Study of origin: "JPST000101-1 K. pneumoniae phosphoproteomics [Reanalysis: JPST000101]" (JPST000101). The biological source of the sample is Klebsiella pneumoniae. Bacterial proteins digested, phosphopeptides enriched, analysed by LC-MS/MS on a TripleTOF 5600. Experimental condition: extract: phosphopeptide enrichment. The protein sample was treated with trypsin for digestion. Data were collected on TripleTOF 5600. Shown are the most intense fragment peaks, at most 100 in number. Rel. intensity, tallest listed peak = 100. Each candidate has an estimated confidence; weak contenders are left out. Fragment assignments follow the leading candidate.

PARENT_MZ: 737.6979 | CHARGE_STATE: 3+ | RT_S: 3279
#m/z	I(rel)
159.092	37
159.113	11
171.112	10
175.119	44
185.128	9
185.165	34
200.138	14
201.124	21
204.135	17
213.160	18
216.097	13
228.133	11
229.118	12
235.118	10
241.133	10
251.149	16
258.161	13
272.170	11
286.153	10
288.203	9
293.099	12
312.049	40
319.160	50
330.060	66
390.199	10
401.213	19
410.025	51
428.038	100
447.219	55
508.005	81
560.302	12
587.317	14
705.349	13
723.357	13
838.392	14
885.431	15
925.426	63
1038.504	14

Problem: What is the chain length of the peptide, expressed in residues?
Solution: Its length is 23 residues.

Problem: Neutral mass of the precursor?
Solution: 2210.072 Da [(m/z − 1.00728) × 3].

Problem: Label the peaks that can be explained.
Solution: {"y2 +GK": 204.135, "y3 +N[Deamidated]": 319.160, "y4 +A": 390.199, "y5 +G": 447.219, "y6 +L": 560.302, "y7 +Y": 723.357, "y8 +D": 838.392, "y9 +S": 925.426, "y10 +I": 1038.504, "b2 +VI": 213.160, "a2": 185.165, "int SGA": 216.097}

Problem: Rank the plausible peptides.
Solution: VIGTATSESGAQAISDYLGAN[Deamidated]GK (high, 98%)

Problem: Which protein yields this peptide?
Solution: 3-oxoacyl-[acyl-carrier-protein] reductase (fabG, A6T7F3), residues 32 to 54.